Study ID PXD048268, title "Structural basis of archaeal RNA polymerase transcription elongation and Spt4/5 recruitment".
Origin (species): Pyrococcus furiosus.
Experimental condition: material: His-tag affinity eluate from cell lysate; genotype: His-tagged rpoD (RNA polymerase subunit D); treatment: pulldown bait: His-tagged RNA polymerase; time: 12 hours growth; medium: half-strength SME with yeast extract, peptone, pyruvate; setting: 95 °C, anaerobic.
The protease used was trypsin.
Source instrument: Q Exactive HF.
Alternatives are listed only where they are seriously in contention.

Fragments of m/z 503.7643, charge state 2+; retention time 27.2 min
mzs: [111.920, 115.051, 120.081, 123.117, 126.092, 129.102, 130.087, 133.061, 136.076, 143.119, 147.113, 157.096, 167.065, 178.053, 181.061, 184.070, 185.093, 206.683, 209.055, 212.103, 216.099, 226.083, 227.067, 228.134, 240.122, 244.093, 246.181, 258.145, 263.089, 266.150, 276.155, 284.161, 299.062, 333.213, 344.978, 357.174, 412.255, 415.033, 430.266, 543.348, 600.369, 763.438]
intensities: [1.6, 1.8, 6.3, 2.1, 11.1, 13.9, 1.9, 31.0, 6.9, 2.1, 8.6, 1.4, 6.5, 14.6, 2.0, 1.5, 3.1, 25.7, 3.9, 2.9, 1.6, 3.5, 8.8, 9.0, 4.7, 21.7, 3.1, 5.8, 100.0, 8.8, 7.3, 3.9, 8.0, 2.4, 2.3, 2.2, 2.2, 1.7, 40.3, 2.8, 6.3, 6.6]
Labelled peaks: 147.113 [y(1) +K] | 246.181 [y(2) +V] | 333.213 [y(3) +S] | 430.266 [y(4) +P] | 543.348 [y(5) +I] | 600.369 [y(6) +G] | 763.438 [y(7) +Y] | 244.093 [b(2) +DQ] | 129.102 [y(1)-H2O] | 130.087 [y(1)-NH3] | 412.255 [y(4)-H2O] | 226.083 [b(2)-H2O] | 227.067 [b(2)-NH3] | 216.099 [a(2)] | 266.150 [int PSV-H2O] | 284.161 [int PSV] | 136.076 [immonium Y]
ID: DQYGIPSVK (confident, 99%)
Modifications: none
Error: +0.9 ppm
Intensity explained: 36%
Bonds covered: 7 of 8
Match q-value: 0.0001
Order taken from the database: D1-Q2